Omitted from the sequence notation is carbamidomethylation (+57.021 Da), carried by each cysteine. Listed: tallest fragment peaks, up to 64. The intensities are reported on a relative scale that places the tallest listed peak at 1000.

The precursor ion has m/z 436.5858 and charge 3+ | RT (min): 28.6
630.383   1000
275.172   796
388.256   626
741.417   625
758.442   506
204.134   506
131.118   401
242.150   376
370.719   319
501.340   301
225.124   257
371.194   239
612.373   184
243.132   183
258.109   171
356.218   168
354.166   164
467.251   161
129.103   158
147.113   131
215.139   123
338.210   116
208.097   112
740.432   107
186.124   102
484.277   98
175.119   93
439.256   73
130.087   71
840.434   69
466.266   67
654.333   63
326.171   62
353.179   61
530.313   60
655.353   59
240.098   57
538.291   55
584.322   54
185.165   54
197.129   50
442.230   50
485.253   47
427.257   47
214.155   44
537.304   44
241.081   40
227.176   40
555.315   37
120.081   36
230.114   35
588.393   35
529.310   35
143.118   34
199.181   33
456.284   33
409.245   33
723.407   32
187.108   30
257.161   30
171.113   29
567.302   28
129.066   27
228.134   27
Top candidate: IVAAISVSGPHTR
Est. probability: 0.90
Also possible: nothing close
PTMs: none; Calculated mass: 1306.7357 Da; Matched intensity: 3%; Backbone bonds with an ion: 4 of 12; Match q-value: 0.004; Neutral mass: 1306.736 Da; Order taken from the database: I1-I5, S6-V7, G9-T12
Peak assignments:
m/z 175.119: y1
m/z 185.165: a2
m/z 567.302: y5
m/z 654.333: y6
m/z 840.434: y8
Likely interfering peptide: IQEILAGK (2+, m/z 436.27): y1 147.113, y2 204.134, b2 242.150, y3 275.172, b3 371.194, y4 388.256, b4 484.277, y5 501.340, y6 630.383, y7 758.442

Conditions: Sample origin: Moorella thermoacetica ATCC 39073. Protease: trypsin. MS/MS on Orbitrap Fusion Lumos, fragmentation by HCD.